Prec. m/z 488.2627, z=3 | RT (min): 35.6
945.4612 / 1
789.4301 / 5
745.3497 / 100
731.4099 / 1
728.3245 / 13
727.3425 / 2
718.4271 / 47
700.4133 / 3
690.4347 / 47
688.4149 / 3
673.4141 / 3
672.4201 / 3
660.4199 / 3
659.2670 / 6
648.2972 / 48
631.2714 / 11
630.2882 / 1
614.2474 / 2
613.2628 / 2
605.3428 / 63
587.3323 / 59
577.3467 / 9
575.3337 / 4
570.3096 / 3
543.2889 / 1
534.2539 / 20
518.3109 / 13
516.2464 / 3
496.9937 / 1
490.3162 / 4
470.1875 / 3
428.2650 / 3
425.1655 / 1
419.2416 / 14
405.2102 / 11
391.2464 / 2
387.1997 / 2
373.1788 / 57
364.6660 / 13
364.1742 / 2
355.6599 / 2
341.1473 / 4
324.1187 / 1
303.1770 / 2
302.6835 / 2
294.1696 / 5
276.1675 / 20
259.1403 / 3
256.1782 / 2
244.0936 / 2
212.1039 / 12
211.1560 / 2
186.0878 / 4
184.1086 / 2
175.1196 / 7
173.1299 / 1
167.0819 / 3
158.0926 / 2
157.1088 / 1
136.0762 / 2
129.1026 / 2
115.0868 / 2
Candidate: RVYVSLPNEETR
Posterior probability: 99%
Molecular formula: C63H103N19O21; Explained intensity: 91%; Bond coverage: 10 of 11; Organism: Homo sapiens; Precursor neutral mass: 1461.766 Da
Peak annotations:
945.4612 / 1 = y8
789.4301 / 5 = none
745.3497 / 100 = y6
731.4099 / 1 = none
728.3245 / 13 = y6-NH3
727.3425 / 2 = y6-H2O
718.4271 / 47 = b6
700.4133 / 3 = b6-H2O
690.4347 / 47 = a6
688.4149 / 3 = none
673.4141 / 3 = none
672.4201 / 3 = none
660.4199 / 3 = none
659.2670 / 6 = none
648.2972 / 48 = y5
631.2714 / 11 = y5-NH3
630.2882 / 1 = y5-H2O
614.2474 / 2 = none
613.2628 / 2 = none
605.3428 / 63 = b5
587.3323 / 59 = b5-H2O
577.3467 / 9 = a5
575.3337 / 4 = none
570.3096 / 3 = none
543.2889 / 1 = none
534.2539 / 20 = y4
518.3109 / 13 = b4
516.2464 / 3 = y4-H2O
496.9937 / 1 = none
490.3162 / 4 = a4
470.1875 / 3 = internal-PNEE
428.2650 / 3 = none
425.1655 / 1 = none
419.2416 / 14 = b3
405.2102 / 11 = y3
391.2464 / 2 = a3
387.1997 / 2 = y3-H2O
373.1788 / 57 = y6++
364.6660 / 13 = y6-NH3++
364.1742 / 2 = y6-H2O++
355.6599 / 2 = none
341.1473 / 4 = internal-PNE
324.1187 / 1 = none
303.1770 / 2 = b5++
302.6835 / 2 = none
294.1696 / 5 = b5-H2O++
276.1675 / 20 = y2
259.1403 / 3 = y2-NH3
256.1782 / 2 = b2
244.0936 / 2 = internal-NE
212.1039 / 12 = internal-PN
211.1560 / 2 = none
186.0878 / 4 = none
184.1086 / 2 = internal-PN-CO
175.1196 / 7 = y1
173.1299 / 1 = none
167.0819 / 3 = none
158.0926 / 2 = y1-NH3
157.1088 / 1 = y1-H2O
136.0762 / 2 = Imm-Y
129.1026 / 2 = none
115.0868 / 2 = none

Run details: In terms of species, the sample is from Homo sapiens. The peptides come from proteins digested with trypsin. Fragmentation mode: HCD.